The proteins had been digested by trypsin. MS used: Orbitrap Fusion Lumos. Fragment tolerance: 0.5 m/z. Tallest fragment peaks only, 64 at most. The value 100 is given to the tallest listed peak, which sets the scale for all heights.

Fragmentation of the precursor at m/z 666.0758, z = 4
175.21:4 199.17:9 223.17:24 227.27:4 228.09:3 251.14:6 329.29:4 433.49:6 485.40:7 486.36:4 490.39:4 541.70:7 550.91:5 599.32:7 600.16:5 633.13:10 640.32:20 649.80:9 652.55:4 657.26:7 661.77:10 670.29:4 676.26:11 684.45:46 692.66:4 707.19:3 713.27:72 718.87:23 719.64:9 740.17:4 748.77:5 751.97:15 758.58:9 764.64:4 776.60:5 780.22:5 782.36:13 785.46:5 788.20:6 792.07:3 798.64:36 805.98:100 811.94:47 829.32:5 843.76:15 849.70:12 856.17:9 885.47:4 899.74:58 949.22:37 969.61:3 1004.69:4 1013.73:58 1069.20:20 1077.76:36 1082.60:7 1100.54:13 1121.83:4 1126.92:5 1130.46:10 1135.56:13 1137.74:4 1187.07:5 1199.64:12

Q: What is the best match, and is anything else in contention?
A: SYGTVQEVSDVLREEYGEYKPGR
ID confidence: confident
Next best: -

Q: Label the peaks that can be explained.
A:
m/z 175.21: y1
m/z 223.17: a2
m/z 251.14: b2
m/z 329.29: y3
m/z 485.40: y8^2+
m/z 633.13: y16^3+
m/z 661.77: precursor-18^4+
m/z 676.26: y17^3+
m/z 692.66: y11^2+
m/z 718.87: y18^3+
m/z 751.97: y19^3+
m/z 782.36: b14^2+
m/z 798.64: y13^2+
m/z 856.17: y14^2+
m/z 899.74: y15^2+
m/z 949.22: y16^2+
m/z 969.61: y8
m/z 1013.73: y17^2+
m/z 1077.76: y18^2+

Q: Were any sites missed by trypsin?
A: 1; cleavage was missed after R13.